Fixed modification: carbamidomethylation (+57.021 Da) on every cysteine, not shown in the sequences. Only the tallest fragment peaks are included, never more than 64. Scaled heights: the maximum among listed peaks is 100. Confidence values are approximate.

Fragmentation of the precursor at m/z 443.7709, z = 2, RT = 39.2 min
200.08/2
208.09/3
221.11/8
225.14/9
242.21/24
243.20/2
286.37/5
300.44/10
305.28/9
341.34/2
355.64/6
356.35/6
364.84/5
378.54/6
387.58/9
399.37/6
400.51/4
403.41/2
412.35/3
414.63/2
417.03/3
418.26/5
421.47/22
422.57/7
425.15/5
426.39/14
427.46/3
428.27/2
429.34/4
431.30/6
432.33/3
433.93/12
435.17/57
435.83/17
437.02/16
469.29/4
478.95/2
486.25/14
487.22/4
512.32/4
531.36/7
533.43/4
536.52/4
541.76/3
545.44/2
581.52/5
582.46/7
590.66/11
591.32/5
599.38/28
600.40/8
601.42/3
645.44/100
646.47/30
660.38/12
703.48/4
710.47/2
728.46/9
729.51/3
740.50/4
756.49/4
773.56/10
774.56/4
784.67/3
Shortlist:
  IQNLLGTK	0.99
Molecular formula: C39H71N11O12 | Monoisotopic mass: 885.5284 Da | Matched intensity: 48% | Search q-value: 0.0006 | From protein: Nesprin-1 (Syne1, Q6ZWR6) | Protein's organism: Mus musculus | Observed mass: 885.527 Da | Residues whose order the peaks leave open: G6-T7
Peak assignments: 225.14: b2-NH3; 242.21: b2; 305.28: y3; 356.35: b3; 387.58: y7 2+; 418.26: y4; 435.17: prec-H2O 2+; 469.29: b4; 531.36: y5; 582.46: b5; 645.44: y6; 646.47: y6 isotope; 740.50: b7; 756.49: y7-NH3; 773.56: y7; 774.56: y7 isotope

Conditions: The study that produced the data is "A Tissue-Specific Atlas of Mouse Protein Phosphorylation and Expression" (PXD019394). The sample was prepared from Mus musculus. Sample details: run type: fraction series; material: brain; extract: whole proteome, in-gel tryptic digest; fraction: 1. Enzyme: trypsin. Run on LTQ Orbitrap, fragmented with CID. Low-resolution MS/MS; allow 0.5 m/z on fragment masses.